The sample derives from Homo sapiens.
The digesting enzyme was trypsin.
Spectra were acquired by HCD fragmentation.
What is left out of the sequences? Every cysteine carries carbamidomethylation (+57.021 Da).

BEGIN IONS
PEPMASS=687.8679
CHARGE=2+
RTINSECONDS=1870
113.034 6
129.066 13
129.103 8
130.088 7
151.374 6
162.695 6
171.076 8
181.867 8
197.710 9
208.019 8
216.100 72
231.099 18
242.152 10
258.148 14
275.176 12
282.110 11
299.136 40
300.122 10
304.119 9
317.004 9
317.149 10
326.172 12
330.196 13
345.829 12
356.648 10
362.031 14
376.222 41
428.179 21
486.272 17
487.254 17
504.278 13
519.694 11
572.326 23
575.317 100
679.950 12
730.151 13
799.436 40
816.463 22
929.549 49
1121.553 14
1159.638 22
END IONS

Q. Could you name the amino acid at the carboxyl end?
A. K, that is, lysine.

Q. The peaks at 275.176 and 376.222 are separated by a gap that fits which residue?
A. The spacing of 101.046 matches threonine (T), whose residue mass is 101.048.

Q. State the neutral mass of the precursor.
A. With 1.00728 as the proton mass, (m/z − 1.00728) × 2 = 1373.721 Da.

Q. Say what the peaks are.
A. y2 (275.176) | y3 (376.222) | y4 (504.278) | y5 (575.317) | y7 (816.463) | y8 (929.549) | y10 (1159.638) | b2 (216.100) | b3 (317.149) | y1-H2O (129.103) | y1-NH3 (130.088) | y2-NH3 (258.148) | y4-H2O (486.272) | y4-NH3 (487.254) | y7-NH3 (799.436) | b3-H2O (299.136) | b3-NH3 (300.122) | b4-H2O (428.179) | internal TE (231.099) | internal LQ (242.152)

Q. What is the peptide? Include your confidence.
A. TNTELQIAQTQK (0.99)

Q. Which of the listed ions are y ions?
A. y2, y3, y4, y5, y7, y8 and y10.

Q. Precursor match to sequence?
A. The m/z should be 687.8648 in theory, so the error is +4.5 ppm.

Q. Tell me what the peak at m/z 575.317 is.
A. The ion y5 accounts for m/z 575.317: the last 5 residues (AQTQK), charge 1+.